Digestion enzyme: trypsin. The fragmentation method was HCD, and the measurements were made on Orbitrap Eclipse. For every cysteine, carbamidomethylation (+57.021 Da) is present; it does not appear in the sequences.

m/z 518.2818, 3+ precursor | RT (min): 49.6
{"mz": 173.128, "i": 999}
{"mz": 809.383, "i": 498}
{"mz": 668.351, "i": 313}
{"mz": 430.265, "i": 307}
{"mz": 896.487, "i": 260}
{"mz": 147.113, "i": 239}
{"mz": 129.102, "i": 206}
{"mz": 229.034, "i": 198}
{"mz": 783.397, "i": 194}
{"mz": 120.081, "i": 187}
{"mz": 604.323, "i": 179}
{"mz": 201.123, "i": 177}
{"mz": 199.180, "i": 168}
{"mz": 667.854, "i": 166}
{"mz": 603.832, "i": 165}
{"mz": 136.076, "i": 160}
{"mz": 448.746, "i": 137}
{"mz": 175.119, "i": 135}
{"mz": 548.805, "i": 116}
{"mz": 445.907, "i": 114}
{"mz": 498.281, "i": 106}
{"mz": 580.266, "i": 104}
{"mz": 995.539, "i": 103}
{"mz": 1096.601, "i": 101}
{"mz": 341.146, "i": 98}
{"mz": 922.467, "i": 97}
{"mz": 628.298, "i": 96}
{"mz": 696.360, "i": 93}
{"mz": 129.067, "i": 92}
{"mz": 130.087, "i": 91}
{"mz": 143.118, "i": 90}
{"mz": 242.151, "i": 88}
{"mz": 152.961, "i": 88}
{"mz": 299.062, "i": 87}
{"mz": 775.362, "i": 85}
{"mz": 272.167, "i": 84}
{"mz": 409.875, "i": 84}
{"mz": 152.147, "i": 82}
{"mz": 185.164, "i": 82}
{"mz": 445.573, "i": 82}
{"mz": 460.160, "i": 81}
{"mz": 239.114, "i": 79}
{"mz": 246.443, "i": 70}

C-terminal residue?
Lysine, K.

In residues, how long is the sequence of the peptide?
The peptide is 14 residues long.

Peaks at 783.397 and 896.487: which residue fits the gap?
It works out to 113.090, which fits leucine or isoleucine (L/I) (residue mass 113.084).

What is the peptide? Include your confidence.
SLQQTVLSHEPSVK (very strong)

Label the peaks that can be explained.
129.10 = y1-H2O | 130.09 = y1-NH3 | 147.11 = y1 | 173.13 = a2 | 201.12 = b2 | 242.15 = internal LQ | 430.27 = y4 | 448.75 = y8^2+ | 498.28 = y9^2+ | 548.81 = y10^2+ | 603.83 = y11-H2O^2+ | 604.32 = y11-NH3^2+ | 667.85 = y12-H2O^2+ | 668.35 = y12-NH3^2+ | 696.36 = y6 | 783.40 = y7 | 896.49 = y8 | 995.54 = y9 | 1096.60 = y10

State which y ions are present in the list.
y1, y4, y6, y7, y8, y9 and y10.

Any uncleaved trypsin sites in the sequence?
No missed cleavages.

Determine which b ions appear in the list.
b2.

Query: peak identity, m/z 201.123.
The ion b2 gives the peak at m/z 201.123; it corresponds to the first 2 residues (SL), charge 1+.